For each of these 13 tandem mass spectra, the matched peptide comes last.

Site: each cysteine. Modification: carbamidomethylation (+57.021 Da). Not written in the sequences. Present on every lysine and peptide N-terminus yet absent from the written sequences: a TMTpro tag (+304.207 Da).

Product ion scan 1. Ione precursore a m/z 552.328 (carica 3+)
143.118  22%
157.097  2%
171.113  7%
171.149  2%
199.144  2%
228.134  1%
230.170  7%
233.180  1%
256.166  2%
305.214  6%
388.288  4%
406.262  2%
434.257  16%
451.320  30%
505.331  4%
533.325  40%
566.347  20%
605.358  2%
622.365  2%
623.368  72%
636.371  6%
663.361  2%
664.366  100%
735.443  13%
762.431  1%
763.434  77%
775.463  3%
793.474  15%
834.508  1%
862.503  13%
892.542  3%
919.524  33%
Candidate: EVMVVGIGDK [99%]
What each peak is: 143.118 internal GI-CO, 157.097 internal VG, 171.113 internal GI, 171.149 internal VV-CO, 199.144 internal VV, 228.134 internal GIG, 256.166 internal VVG, 305.214 cleaved tag, 406.262 a1, 434.257 b1, 451.320 y1, 505.331 a2, 533.325 b2, 566.347 y2, 605.358 y3-H2O, 623.368 y3, 636.371 a3, 664.366 b3, 735.443 a4, 763.434 b4, 775.463 y5-H2O, 793.474 y5, 834.508 a5, 862.503 b5, 892.542 y6, 919.524 b6

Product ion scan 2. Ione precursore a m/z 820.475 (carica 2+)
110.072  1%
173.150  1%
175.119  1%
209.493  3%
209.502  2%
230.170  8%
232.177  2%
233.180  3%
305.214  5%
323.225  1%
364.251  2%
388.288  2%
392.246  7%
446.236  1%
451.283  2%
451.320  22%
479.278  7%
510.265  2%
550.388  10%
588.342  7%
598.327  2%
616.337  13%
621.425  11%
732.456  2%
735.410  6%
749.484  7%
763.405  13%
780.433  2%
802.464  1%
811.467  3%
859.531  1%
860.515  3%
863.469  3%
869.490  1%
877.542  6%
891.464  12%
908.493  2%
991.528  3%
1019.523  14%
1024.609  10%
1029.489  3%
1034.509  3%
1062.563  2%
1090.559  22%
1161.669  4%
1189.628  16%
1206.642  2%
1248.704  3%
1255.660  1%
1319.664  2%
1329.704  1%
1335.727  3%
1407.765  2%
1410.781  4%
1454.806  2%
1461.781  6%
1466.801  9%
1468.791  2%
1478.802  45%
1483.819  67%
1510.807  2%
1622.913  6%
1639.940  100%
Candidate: SSHFQQAVK [99%]
What each peak is: 110.072 imm. H, 305.214 cleaved tag, 364.251 a1, 392.246 b1, 446.236 b5++, 451.283 a2, 451.320 y1, 479.278 b2, 510.265 b6++, 550.388 y2, 588.342 a3, 598.327 b3-H2O, 616.337 b3, 621.425 y3, 732.456 y4-NH3, 735.410 a4, 749.484 y4, 763.405 b4, 811.467 precursor-H2O++, 860.515 y5-NH3, 863.469 a5, 877.542 y5, 891.464 b5, 991.528 a6, 1019.523 b6, 1024.609 y6, 1062.563 a7, 1090.559 b7, 1161.669 y7, 1189.628 b8, 1248.704 y8, 1639.940 precursor

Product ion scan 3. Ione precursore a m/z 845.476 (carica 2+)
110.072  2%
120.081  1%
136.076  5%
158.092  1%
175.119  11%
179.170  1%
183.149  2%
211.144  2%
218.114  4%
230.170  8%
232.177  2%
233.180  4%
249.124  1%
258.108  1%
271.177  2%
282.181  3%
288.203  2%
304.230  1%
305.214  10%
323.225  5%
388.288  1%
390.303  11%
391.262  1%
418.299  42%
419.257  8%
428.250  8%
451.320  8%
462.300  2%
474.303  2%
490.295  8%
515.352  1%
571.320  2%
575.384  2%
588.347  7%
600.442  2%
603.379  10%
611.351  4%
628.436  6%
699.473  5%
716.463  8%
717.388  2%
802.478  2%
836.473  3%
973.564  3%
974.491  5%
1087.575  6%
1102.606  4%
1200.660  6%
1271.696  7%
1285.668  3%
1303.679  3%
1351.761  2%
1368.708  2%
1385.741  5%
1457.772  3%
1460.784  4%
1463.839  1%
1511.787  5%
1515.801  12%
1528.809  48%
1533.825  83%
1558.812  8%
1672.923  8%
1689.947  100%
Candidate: NALLEQENSVLR [99%]
What each peak is: 158.092 y1-NH3, 175.119 y1, 271.177 y2-NH3, 288.203 y2, 305.214 cleaved tag, 391.262 a1, 419.257 b1, 462.300 a2, 474.303 y4, 490.295 b2, 571.320 y5-NH3, 575.384 a3, 588.347 y5, 603.379 b3, 716.463 b4, 717.388 y6, 836.473 precursor-H2O++, 973.564 b6, 974.491 y8, 1087.575 y9, 1102.606 b7, 1200.660 y10, 1271.696 y11, 1285.668 b9-H2O, 1303.679 b9, 1689.947 precursor

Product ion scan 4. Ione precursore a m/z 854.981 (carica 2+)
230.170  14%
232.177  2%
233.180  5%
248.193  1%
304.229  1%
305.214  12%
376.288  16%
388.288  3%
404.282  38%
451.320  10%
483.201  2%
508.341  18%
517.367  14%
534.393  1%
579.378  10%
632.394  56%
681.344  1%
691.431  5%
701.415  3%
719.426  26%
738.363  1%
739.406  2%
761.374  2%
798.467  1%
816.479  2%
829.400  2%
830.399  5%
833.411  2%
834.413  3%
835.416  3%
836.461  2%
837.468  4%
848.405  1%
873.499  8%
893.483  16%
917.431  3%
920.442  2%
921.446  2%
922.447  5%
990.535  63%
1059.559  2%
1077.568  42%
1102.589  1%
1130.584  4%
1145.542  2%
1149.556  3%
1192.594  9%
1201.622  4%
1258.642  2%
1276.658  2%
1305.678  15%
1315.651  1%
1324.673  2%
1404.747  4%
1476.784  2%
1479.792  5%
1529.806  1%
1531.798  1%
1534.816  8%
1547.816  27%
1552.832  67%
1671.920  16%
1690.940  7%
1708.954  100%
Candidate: VLDSPGPCAGK [99%]
What each peak is: 305.214 cleaved tag, 376.288 a1, 404.282 b1, 451.320 y1, 483.201 internal PGPCA, 508.341 y2, 517.367 b2, 579.378 y3, 632.394 b3, 691.431 a4, 701.415 b4-H2O, 719.426 b4, 739.406 y4, 798.467 b5-H2O, 816.479 b5, 836.461 y5, 873.499 b6, 893.483 y6, 990.535 y7, 1059.559 y8-H2O, 1077.568 y8, 1102.589 a8, 1130.584 b8, 1192.594 y9, 1201.622 b9, 1258.642 b10, 1305.678 y10, 1708.954 precursor

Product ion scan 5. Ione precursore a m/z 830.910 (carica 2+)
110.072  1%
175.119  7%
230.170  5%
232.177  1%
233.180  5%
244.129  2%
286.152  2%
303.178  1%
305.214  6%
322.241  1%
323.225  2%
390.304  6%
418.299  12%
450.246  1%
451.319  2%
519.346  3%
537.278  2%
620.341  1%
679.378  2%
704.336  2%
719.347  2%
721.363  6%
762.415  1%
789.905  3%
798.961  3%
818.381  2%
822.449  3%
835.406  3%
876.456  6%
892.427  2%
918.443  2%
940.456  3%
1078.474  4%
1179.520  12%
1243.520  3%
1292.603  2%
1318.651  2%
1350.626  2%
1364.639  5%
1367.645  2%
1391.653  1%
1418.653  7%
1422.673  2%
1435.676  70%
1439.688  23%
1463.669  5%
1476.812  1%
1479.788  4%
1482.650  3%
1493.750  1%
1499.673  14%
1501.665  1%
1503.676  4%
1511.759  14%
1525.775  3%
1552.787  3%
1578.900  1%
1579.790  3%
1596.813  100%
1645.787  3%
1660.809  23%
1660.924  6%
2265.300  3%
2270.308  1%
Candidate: ITCM[+15.9949]NPSSFQR [90%]
What each peak is: 175.119 y1, 286.152 y2-NH3, 303.178 y2, 305.214 cleaved tag, 390.304 a1, 418.299 b1, 450.246 y3, 519.346 b2, 537.278 y4, 679.378 b3, 704.336 y6-NH3, 721.363 y6, 762.415 b4-CH4SO, 818.381 y7-NH3, 835.406 y7, 876.456 b5-CH4SO, 918.443 y8-CH4SO, 940.456 b5, 1078.474 y9-CH4SO, 1179.520 y10-CH4SO, 1243.520 y10, 1660.809 precursor

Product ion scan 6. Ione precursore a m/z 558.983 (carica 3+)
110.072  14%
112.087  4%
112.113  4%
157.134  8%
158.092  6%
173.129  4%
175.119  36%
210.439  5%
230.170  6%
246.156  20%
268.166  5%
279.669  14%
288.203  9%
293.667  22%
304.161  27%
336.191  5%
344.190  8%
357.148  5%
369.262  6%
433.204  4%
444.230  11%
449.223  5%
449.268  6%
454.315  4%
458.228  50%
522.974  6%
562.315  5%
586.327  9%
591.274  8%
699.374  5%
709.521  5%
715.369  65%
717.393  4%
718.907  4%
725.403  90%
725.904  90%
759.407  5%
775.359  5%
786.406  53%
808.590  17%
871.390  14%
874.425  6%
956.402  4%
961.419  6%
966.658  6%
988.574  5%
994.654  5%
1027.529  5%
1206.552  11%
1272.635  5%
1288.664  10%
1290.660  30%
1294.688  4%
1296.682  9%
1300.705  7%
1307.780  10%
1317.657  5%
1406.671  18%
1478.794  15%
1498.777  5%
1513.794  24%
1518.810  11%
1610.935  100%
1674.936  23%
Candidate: KVASM[+15.9949]TEER [90%]
What each peak is: 112.087 imm. R-NH3, 158.092 y1-NH3, 175.119 y1, 304.161 y2, 369.262 b1++, 433.204 y3, 454.315 b3++, 709.521 a1, 775.359 y7-CH4SO, 808.590 a2, 874.425 y8-CH4SO, 966.658 a4, 994.654 b4, 1307.780 b7-CH4SO, 1674.936 precursor

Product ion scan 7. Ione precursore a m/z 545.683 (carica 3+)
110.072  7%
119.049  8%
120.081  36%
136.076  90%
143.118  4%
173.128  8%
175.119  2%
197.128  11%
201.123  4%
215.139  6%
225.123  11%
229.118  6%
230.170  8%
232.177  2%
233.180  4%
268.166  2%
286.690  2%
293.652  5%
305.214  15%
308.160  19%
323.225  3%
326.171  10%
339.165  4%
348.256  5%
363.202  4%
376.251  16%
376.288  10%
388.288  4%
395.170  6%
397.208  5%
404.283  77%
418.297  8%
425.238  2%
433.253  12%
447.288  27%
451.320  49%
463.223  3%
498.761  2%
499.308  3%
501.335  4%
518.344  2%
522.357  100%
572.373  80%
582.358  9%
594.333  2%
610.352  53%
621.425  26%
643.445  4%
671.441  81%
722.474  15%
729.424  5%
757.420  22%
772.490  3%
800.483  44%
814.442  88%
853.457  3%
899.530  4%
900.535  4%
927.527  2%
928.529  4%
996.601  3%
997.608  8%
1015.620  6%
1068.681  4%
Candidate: VPAVELTVAK [99%]
What each peak is: 173.128 internal TV-CO, 197.128 internal LT-H2O, 201.123 internal TV, 215.139 internal LT, 229.118 internal VE, 268.166 internal PAV, 305.214 cleaved tag, 376.288 a1, 397.208 internal PAVE, 404.283 b1, 451.320 y1, 501.335 b2, 522.357 y2, 572.373 b3, 621.425 y3, 643.445 a4, 671.441 b4, 722.474 y4, 772.490 a5, 800.483 b5, 996.601 b7-H2O

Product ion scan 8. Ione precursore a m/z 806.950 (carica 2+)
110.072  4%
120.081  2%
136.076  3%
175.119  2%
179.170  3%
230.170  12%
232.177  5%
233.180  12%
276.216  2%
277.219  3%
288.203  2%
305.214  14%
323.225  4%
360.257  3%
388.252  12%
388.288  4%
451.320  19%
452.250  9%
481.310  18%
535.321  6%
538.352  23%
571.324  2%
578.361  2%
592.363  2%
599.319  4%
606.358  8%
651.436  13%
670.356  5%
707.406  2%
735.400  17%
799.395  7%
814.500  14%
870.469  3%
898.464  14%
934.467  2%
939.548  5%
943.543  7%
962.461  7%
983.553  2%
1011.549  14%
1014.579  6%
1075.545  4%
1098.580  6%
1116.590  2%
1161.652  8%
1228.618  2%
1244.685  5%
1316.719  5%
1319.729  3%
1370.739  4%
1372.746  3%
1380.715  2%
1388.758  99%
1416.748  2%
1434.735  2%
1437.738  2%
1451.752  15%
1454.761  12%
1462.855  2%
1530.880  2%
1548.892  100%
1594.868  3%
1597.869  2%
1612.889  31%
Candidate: M[+15.9949]FAEYLSK [99%]
What each peak is: 120.081 imm. F, 136.076 imm. Y, 305.214 cleaved tag, 451.320 y1, 452.250 b1, 535.321 b2-CH4SO, 538.352 y2, 571.324 a2, 599.319 b2, 606.358 b3-CH4SO, 651.436 y3, 670.356 b3, 735.400 b4-CH4SO, 799.395 b4, 814.500 y4, 898.464 b5-CH4SO, 934.467 a5, 943.543 y5, 962.461 b5, 1011.549 b6-CH4SO, 1014.579 y6, 1075.545 b6, 1098.580 b7-CH4SO, 1161.652 y7, 1612.889 precursor

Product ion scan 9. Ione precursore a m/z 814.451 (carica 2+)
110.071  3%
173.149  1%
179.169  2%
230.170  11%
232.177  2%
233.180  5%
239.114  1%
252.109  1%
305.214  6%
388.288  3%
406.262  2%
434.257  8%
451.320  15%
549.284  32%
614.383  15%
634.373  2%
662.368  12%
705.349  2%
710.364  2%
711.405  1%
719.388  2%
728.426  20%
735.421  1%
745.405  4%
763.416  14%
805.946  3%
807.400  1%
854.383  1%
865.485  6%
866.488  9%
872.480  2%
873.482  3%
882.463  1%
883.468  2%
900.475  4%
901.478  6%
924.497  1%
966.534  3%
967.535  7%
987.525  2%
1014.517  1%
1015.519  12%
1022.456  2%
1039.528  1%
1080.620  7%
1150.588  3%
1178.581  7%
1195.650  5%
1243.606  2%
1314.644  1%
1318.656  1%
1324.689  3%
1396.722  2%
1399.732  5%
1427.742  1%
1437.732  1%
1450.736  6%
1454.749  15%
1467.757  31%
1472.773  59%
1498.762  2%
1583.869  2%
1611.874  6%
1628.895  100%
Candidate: EDITHNYK [99%]
What each peak is: 110.071 imm. H, 305.214 cleaved tag, 406.262 a1, 434.257 b1, 451.320 y1, 549.284 b2, 614.383 y2, 634.373 a3, 662.368 b3, 711.405 y3-NH3, 728.426 y3, 735.421 a4, 745.405 b4-H2O, 763.416 b4, 865.485 y4, 872.480 a5, 882.463 b5-H2O, 900.475 b5, 966.534 y5, 1014.517 b6

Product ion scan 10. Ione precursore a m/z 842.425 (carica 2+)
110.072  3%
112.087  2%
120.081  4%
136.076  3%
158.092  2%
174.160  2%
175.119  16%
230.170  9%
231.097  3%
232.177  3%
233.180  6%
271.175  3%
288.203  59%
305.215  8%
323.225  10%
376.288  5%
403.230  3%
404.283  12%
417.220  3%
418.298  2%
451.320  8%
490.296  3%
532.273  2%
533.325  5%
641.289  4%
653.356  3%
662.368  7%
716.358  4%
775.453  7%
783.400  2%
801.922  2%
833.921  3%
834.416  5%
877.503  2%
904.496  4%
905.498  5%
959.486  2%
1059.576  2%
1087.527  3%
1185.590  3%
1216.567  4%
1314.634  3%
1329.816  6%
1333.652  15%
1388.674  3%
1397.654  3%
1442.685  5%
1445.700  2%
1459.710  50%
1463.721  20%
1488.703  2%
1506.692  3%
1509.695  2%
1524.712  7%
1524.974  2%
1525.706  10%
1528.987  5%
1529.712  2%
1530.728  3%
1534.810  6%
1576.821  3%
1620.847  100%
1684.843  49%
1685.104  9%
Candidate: VEELEM[+15.9949]TEDIR [99%]
What each peak is: 112.087 imm. R-NH3, 158.092 y1-NH3, 175.119 y1, 271.175 y2-NH3, 288.203 y2, 305.215 cleaved tag, 376.288 a1, 403.230 y3, 404.283 b1, 532.273 y4, 533.325 b2, 662.368 b3, 716.358 y6-CH4SO, 775.453 b4, 904.496 b5, 1087.527 y9-CH4SO, 1216.567 y10-CH4SO

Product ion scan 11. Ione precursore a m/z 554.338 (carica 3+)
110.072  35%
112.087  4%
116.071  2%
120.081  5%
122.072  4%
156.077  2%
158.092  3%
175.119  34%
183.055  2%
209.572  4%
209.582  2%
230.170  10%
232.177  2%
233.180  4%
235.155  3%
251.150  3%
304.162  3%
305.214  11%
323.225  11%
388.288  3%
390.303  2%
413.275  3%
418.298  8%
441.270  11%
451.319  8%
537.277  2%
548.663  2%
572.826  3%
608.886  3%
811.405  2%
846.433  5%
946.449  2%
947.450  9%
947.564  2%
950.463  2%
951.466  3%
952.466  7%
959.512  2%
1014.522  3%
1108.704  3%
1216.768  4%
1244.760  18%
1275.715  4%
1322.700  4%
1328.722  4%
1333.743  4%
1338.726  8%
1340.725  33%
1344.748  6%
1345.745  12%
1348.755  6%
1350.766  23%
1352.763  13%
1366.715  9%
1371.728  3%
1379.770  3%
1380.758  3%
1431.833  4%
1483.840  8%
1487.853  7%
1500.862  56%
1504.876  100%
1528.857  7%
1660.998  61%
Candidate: LKQEHIER [99%]
What each peak is: 110.072 imm. H, 112.087 imm. R-NH3, 158.092 y1-NH3, 175.119 y1, 304.162 y2, 305.214 cleaved tag, 390.303 a1, 418.298 b1, 537.277 y4-NH3, 548.663 precursor-NH3+++, 811.405 y6, 1216.768 a5, 1244.760 b5, 1660.998 precursor

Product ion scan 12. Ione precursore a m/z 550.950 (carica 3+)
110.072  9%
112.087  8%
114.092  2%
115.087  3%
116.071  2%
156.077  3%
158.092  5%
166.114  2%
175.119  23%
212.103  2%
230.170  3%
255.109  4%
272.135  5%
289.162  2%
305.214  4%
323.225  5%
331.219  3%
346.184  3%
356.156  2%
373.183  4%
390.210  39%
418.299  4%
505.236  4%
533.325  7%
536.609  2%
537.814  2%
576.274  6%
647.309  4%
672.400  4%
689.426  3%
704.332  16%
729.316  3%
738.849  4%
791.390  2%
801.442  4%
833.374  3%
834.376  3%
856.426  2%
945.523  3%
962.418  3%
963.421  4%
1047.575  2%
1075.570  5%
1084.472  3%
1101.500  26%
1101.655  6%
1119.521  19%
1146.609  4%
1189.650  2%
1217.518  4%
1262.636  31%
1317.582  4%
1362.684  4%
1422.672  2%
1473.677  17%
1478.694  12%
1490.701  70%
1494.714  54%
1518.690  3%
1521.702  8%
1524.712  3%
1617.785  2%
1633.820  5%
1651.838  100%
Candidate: LDREEGAADTNR [99%]
What each peak is: 112.087 imm. R-NH3, 158.092 y1-NH3, 175.119 y1, 272.135 y2-NH3, 289.162 y2, 305.214 cleaved tag, 373.183 y3-NH3, 390.210 y3, 418.299 b1, 505.236 y4, 533.325 b2, 576.274 y5, 647.309 y6, 672.400 b3-NH3, 689.426 b3, 704.332 y7, 801.442 b4-NH3, 833.374 y8, 962.418 y9, 1047.575 a7, 1075.570 b7, 1101.500 y10-NH3, 1146.609 b8, 1362.684 b10

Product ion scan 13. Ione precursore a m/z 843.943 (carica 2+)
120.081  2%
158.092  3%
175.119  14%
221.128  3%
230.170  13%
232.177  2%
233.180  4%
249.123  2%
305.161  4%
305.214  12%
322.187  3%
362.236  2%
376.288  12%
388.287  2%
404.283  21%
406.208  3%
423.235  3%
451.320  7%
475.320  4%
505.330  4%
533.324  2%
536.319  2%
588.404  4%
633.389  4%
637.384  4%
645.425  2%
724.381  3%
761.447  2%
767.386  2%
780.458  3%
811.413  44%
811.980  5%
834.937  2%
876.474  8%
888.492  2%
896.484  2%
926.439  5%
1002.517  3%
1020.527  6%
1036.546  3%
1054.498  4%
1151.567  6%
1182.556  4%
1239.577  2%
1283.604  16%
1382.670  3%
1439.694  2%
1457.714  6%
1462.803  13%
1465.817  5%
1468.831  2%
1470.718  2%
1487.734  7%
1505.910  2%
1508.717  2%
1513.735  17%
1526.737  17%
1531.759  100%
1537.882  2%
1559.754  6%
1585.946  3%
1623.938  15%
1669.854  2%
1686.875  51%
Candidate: VTQQDSGMITFR [99%]
What each peak is: 120.081 imm. F, 158.092 y1-NH3, 175.119 y1, 305.161 y2-NH3, 305.214 cleaved tag, 322.187 y2, 376.288 a1, 404.283 b1, 406.208 y7++, 423.235 y3, 505.330 b2, 536.319 y4, 633.389 b3, 724.381 y6, 761.447 b4, 811.413 y7, 834.937 precursor-H2O++, 876.474 b5, 926.439 y8, 1002.517 b7-H2O, 1020.527 b7, 1054.498 y9, 1151.567 b8, 1182.556 y10, 1283.604 y11, 1686.875 precursor

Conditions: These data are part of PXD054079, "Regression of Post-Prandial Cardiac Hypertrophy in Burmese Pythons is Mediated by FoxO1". Sample origin: Python bivittatus. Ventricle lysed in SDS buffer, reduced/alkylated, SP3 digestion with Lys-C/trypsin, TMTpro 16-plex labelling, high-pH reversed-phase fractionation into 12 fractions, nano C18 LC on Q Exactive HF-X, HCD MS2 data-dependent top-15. Proteins were subjected to digestion with trypsin. Analysis was carried out on Q Exactive HF-X. These are deconvoluted peaks, so an ion of higher charge, the precursor included, can appear at its 1+ m/z.